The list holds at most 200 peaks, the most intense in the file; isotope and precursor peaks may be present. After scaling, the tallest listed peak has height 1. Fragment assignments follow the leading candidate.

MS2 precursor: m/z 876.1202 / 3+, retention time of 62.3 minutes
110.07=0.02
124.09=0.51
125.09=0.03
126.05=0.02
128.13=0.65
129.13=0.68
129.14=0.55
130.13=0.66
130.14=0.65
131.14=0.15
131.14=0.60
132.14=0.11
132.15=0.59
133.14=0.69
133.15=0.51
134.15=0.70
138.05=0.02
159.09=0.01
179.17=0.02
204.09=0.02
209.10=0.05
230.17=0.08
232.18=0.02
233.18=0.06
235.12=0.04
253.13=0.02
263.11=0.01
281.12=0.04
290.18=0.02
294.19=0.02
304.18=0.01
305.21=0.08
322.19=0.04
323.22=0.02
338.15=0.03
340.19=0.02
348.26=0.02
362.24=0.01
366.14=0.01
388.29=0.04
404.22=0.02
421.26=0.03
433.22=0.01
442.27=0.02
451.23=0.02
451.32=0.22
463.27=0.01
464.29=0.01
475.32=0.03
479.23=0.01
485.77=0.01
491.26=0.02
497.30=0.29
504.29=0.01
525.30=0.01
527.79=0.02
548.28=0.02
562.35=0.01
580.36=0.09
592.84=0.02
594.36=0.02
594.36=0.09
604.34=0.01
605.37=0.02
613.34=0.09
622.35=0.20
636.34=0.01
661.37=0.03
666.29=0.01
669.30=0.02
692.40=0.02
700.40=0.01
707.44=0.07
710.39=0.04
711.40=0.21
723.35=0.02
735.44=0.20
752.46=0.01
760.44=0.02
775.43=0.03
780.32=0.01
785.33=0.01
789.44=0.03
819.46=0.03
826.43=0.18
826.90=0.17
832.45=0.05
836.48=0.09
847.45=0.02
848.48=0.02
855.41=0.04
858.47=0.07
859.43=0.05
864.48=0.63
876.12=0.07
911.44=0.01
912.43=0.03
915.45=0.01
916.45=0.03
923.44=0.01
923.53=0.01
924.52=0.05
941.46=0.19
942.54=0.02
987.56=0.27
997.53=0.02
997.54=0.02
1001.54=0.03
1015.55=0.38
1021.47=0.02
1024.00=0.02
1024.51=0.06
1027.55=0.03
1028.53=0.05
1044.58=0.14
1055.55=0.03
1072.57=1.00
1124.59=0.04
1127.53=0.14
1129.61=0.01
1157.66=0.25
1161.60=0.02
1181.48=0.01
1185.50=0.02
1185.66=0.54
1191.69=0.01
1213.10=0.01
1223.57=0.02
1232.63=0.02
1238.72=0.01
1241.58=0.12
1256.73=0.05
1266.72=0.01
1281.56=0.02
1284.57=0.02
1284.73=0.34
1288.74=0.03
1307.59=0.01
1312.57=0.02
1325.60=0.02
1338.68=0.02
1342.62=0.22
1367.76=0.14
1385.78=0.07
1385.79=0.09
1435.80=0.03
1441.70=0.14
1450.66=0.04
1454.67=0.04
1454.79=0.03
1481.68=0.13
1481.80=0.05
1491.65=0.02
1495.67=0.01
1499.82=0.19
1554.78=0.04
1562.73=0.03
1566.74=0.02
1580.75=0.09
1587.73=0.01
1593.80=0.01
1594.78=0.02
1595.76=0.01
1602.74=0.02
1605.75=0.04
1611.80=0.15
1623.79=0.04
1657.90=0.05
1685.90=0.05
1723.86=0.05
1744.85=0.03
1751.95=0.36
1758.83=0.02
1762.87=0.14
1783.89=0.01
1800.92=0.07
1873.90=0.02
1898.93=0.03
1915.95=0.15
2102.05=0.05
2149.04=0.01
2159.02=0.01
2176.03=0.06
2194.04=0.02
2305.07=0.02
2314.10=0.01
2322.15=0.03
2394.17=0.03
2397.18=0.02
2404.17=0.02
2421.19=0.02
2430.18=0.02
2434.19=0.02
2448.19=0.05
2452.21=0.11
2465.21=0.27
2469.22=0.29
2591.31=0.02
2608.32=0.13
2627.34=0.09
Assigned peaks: none
Interpretation: unknown

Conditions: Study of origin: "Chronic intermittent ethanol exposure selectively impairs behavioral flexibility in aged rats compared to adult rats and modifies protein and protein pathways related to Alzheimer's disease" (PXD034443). Taxonomy: Rattus norvegicus. Sample details: material: hippocampus; time: aged (70 weeks old at start); tmt mix: ethanol gavage and water gavage rats; fraction: 24. Enzyme used for proteolysis: trypsin. Tandem mass spectra were obtained on Q Exactive HF.